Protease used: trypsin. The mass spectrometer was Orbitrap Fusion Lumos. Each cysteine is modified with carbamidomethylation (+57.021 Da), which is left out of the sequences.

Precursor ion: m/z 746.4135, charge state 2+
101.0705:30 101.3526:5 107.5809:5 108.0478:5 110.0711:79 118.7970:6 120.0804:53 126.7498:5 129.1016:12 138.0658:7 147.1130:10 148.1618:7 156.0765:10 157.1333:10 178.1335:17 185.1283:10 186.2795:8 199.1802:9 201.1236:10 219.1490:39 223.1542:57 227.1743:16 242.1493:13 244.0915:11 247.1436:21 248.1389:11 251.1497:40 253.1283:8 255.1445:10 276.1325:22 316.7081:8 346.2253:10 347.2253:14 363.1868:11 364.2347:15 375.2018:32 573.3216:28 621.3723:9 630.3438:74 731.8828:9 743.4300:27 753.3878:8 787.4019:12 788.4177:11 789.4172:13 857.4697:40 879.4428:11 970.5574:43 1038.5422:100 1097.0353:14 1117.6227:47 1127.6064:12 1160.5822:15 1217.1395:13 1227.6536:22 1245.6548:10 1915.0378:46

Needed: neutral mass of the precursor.
Multiplying (m/z − 1.00728) by 2 gives a neutral mass of 1490.812 Da.

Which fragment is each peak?
y1 +K = 147.1130; y3 +SE = 363.1868; y5 +PL = 573.3216; y6 +G = 630.3438; y7 +L = 743.4300; y8 +N = 857.4697; y9 +L = 970.5574; y10 +F = 1117.6227; b2 +VF = 247.1436; b3 +Q = 375.2018; y1-H2O = 129.1016; a2 = 219.1490; Imm-Q = 101.0705; Imm-F = 120.0804

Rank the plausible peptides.
VFQFLNLGPLSEK (confidence 99%)